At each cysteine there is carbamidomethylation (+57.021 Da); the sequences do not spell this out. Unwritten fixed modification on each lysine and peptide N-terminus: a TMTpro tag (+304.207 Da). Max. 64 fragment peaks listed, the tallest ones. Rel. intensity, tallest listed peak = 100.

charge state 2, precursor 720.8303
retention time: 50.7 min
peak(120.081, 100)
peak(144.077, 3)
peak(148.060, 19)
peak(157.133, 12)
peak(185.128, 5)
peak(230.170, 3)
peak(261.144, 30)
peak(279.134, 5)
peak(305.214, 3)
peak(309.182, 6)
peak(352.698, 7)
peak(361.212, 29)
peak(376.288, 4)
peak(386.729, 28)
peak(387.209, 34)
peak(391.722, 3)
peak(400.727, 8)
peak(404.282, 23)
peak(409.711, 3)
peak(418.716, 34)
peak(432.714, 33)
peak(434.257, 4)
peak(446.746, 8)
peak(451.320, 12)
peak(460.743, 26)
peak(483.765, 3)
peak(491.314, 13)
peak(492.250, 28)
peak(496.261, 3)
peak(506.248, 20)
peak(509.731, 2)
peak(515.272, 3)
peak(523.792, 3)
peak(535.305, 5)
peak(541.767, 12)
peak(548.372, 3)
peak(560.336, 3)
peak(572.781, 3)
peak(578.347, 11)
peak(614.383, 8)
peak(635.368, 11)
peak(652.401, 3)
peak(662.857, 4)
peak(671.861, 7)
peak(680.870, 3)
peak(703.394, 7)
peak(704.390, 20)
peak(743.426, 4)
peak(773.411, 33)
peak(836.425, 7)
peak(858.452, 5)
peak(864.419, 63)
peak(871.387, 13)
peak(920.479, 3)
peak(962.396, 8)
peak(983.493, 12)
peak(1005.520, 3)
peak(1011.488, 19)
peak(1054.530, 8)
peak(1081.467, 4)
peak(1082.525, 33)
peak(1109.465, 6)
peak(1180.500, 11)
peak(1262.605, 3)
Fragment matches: imm F (120.08) | y1 (148.06) | internal AL-CO (157.13) | internal AL (185.13) | y2 (261.14) | whole tag (305.21) | a1 (376.29) | b1 (404.28) | b2 (491.31) | b3-H2O (560.34) | b3 (578.35) | b4 (635.37) | b5-H3PO4 (704.39) | b6-H3PO4 (864.42) | b6 (962.40) | b7-H3PO4 (1011.49) | a7 (1081.47) | b8-H3PO4 (1082.53) | b7 (1109.47) | b8 (1180.50)
Rank 1: VSSGS[Phospho]CFALE
Conf.: probable, 90%
Modifications: phosphorylation on S5
Molecular formula: C52[13C]7H95N12[15N]2O23PS
Theoretical neutral mass: 1439.6328 Da
Share of listed intensity explained: 47%
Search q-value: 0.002
Measured neutral mass: 1439.646 Da
Residues the ladder does not order: S5-C6

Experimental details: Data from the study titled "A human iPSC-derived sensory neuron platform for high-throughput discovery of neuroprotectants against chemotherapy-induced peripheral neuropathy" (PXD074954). The sample under study is from Homo sapiens. The sample: run type: fraction series; extract: Fe-NTA phosphopeptide enrichment; fraction: 23. The enzyme used for digestion was trypsin. These are HCD spectra acquired on Orbitrap Ascend.